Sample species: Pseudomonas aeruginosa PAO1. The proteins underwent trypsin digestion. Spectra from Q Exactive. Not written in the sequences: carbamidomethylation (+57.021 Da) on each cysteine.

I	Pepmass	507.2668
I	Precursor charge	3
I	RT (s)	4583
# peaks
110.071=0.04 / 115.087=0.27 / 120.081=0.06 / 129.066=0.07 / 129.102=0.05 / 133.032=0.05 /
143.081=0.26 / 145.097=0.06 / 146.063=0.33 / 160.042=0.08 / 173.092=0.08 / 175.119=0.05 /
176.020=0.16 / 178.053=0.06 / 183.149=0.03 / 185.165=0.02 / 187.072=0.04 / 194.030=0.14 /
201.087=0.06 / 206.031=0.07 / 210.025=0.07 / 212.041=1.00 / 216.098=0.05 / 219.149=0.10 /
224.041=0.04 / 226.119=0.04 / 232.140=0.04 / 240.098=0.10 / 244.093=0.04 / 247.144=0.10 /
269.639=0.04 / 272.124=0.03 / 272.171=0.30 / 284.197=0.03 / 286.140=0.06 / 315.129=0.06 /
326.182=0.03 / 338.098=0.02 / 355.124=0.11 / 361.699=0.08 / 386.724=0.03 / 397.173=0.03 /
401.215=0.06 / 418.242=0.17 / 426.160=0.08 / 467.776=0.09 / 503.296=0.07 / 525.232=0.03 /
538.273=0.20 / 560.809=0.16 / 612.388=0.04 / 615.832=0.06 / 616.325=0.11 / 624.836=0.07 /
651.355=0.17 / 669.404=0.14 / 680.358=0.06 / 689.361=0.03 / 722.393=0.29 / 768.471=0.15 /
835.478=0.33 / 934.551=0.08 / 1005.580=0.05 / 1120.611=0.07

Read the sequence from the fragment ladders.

The neutral mass is 1518.779 Da for the 3+ precursor at m/z 507.2668.

The y ladder begins at 19.018 (water plus a proton) and is read from the C-terminus:
y1 175.119: +156.101 = R
y2 272.171: +97.052 = P
y3 401.215: +129.044 = E
y4 538.273: +137.058 = H
y5 651.355: +113.082 = L/I
y6 722.393: +71.038 = A
y7 835.478: +113.085 = L/I
y8 934.551: +99.073 = V
y9 1005.580: +71.029 = A
y10 1120.611: +115.031 = D
From the final y ion to the full peptide (MH+): 399.17 = a gap, left open

b series, read from the N-terminus, beginning at a proton (1.007):
b2 143.081: +142.074 = tentatively A + A
b3 272.124: +129.043 = E

Joining the ladders at b 272.124 and y 1120.611: 128.06 = Q

The steps fix (142.074 Da)EQDAVLALHEPR, where a mass stands for residues that they leave open. Each L may be isoleucine.

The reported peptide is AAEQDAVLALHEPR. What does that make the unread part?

142.074: AA, 142.074 by calculation
The whole peptide comes to 1518.779 Da, against 1518.779 measured.

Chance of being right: 99%
Fragment ions:
110.071 H immonium
115.087 a2
143.081 b2
173.092 AE-CO internal
175.119 y1
187.072 DA internal
201.087 AE internal
216.098 QD-CO internal
244.093 QD internal
269.639 y4 2+
272.124 b3
272.171 y2
284.197 AVL internal
286.140 DAV internal
315.129 QDA internal
326.182 y5 2+
361.699 y6 2+
401.215 y3
418.242 y7 2+
467.776 y8 2+
503.296 y9 2+
538.273 y4
560.809 y10 2+
615.832 y11-H2O 2+
616.325 y11-NH3 2+
624.836 y11 2+
651.355 y5
680.358 y12-H2O 2+
689.361 y12 2+
722.393 y6
835.478 y7
934.551 y8
1005.580 y9
1120.611 y10